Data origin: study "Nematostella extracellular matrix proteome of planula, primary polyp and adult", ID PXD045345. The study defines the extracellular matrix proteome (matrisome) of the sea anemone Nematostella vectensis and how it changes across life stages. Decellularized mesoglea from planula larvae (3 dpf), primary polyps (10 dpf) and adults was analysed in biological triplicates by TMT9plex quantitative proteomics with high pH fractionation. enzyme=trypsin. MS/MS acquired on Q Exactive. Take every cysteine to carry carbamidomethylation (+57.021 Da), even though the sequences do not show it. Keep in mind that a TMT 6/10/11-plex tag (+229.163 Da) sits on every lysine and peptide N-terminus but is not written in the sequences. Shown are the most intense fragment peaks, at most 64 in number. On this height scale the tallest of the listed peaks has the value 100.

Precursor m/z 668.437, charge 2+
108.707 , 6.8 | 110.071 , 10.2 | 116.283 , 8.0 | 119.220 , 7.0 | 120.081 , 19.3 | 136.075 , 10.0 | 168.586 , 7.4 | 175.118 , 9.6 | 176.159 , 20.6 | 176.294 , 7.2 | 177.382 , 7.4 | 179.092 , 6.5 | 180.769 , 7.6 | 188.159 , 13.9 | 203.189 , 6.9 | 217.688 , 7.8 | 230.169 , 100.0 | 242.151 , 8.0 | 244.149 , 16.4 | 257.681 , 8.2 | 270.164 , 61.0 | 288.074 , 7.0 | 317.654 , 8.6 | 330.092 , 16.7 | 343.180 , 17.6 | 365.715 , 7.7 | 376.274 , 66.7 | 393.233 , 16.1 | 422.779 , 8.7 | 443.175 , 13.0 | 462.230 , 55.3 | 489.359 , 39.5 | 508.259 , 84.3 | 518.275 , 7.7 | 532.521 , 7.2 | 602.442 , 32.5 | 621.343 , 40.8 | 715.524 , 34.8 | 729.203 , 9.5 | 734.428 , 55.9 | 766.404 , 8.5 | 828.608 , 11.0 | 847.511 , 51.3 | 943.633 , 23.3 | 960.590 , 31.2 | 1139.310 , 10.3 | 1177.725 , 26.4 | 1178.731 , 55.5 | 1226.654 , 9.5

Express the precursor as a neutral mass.
Take the m/z, subtract 1.00728, multiply what remains by 2, and you get 1334.859 Da.

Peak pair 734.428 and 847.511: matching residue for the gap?
That is a gap of 113.083, so it matches leucine or isoleucine (L/I) (residue mass 113.084).

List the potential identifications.
* YDILLIK, probability 99%

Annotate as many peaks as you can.
mz,ion
376.274,y1
489.359,y2
602.442,y3
715.524,y4
828.608,y5
943.633,y6
393.233,b1
508.259,b2
621.343,b3
734.428,b4
847.511,b5
960.590,b6
136.075,immonium Y
230.169,intact tag